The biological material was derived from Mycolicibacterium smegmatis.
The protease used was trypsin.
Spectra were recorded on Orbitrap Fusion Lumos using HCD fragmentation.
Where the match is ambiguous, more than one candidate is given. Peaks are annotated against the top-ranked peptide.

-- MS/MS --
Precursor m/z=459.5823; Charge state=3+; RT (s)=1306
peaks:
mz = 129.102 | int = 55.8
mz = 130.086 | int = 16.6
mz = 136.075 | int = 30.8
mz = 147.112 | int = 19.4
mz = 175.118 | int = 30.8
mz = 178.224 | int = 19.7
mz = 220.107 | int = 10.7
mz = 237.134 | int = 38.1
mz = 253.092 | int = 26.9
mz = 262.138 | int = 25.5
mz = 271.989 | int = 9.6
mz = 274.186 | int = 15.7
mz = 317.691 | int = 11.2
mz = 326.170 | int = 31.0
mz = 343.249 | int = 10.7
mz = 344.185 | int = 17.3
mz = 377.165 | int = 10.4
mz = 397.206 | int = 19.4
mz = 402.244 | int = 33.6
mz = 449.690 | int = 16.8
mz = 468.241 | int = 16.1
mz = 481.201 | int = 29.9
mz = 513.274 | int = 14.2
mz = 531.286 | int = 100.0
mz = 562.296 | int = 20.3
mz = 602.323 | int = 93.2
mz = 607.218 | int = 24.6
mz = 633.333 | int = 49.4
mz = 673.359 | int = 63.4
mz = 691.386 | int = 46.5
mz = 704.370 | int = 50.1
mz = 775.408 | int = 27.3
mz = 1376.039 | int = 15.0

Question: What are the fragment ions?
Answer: 175.118 y1 | 274.186 y2 | 402.244 y3 | 531.286 y4 | 602.323 y5 | 673.359 y6 | 237.134 b2 | 562.296 b5 | 633.333 b6 | 704.370 b7 | 775.408 b8 | 513.274 y4-H2O | 326.170 internal PLD | 397.206 internal PLDA | 468.241 internal PLDAA

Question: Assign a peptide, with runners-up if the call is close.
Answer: VHPLDAAAAEQVR
ID confidence: 0.99